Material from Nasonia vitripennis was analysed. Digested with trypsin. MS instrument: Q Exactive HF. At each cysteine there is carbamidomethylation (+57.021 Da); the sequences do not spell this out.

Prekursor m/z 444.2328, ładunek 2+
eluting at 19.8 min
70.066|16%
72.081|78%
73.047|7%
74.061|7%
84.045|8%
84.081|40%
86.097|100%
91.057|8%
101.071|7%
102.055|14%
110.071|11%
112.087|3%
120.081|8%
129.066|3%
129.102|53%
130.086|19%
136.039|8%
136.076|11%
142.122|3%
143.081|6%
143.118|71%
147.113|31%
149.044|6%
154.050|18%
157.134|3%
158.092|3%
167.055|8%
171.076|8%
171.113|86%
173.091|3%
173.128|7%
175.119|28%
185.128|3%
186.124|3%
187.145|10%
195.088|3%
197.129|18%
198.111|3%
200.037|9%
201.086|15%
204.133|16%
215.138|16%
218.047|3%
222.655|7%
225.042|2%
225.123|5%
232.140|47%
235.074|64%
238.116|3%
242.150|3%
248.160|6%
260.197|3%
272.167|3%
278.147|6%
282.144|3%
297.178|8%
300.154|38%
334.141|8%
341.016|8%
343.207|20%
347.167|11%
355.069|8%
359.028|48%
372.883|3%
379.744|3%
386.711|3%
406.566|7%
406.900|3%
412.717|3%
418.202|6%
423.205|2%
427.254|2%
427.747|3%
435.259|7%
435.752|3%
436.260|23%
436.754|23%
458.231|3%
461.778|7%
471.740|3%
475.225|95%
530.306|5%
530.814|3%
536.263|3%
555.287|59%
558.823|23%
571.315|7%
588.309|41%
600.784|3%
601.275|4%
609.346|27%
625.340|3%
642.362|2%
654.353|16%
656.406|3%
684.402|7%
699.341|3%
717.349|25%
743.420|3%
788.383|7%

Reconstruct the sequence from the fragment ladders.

Neutral precursor mass: 886.451 Da, from m/z 444.2328 at charge 2+.

From the C-terminus, the y series, with water plus one proton (19.018) as its origin:
y1 175.119: +156.101 = R
y2 232.140: +57.021 = G
y3 347.167: +115.027 = D
y4 418.202: +71.035 = A
y5 475.225: +57.023 = G
y6 588.309: +113.084 = L/I
y7 717.349: +129.040 = E
y8 788.383: +71.034 = A
Mass difference, last y ion to MH+: 99.08 = V

b ladder, starting at 1.007 for a proton, read from the N-terminus:
b2 171.113: +170.106 = a gap that may be A + V, or G + L/I (this step gives no order)
b3 300.154: +129.041 = E

For the matched peptide, VAEIGADGR, the calculated mass is 886.451 Da. The ladders do not distinguish L from I.

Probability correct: 99%
Explained peaks:
| m/z | ion |
|---|---|
| 72.08 | immonium V |
| 84.05 | immonium E-H2O |
| 86.10 | immonium L/I |
| 101.07 | int(GA-CO) |
| 102.06 | immonium E |
| 112.09 | immonium R-NH3 |
| 129.07 | int(GA) |
| 143.12 | a2 |
| 158.09 | y1-NH3 |
| 171.11 | b2 |
| 173.09 | int(AE-CO) |
| 175.12 | y1 |
| 201.09 | int(AE) |
| 232.14 | y2 |
| 238.12 | y5²⁺ |
| 242.15 | int(IGA) |
| 282.14 | b3-H2O |
| 300.15 | b3 |
| 347.17 | y3 |
| 418.20 | y4 |
| 475.23 | y5 |
| 588.31 | y6 |
| 699.34 | y7-H2O |
| 717.35 | y7 |
| 788.38 | y8 |